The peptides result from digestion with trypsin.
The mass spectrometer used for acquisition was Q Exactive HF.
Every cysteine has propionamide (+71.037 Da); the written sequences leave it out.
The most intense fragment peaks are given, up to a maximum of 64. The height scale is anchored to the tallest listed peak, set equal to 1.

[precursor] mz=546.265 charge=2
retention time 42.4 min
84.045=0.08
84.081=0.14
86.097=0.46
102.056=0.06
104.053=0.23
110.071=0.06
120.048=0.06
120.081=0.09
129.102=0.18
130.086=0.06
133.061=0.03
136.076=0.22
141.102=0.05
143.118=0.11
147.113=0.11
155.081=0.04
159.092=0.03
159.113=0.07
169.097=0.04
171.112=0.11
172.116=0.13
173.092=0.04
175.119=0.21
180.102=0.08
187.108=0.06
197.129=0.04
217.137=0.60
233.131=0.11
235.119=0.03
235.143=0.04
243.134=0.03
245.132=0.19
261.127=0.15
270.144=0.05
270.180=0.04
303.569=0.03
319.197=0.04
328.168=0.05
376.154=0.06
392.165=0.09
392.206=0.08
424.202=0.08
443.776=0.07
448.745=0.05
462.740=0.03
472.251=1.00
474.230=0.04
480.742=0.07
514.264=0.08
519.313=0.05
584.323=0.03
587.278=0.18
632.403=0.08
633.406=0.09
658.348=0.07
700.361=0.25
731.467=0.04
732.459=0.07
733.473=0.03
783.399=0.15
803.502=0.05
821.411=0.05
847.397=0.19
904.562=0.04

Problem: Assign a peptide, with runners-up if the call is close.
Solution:
1) MLM(ox)LDPAER [firm, 99%]

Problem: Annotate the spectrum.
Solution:
imm(E-H2O)	84.045
imm(L/I)	86.097
imm(E)	102.056
imm(M)	104.053
internal-PA-CO	141.102
internal-PA	169.097
y1	175.119
a2	217.137
internal-LM(ox)-CO	233.131
b2	245.132
internal-LM(ox)	261.127
b3-CH4SO	328.168
internal-M(ox)LD	376.154
b3	392.165
y7-CH4SO²⁺	392.206
y7²⁺	424.202
y8-CH4SO²⁺	448.745
y4	472.251
y8²⁺	480.742
p-CH4SO²⁺	514.264
y5	587.278
y6	700.361
y7-CH4SO	783.399
y7	847.397

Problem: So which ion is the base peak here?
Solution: At m/z 472.251: y4, corresponding to the last 4 residues (PAER), charge 1+.

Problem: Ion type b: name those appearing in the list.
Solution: b2 and b3.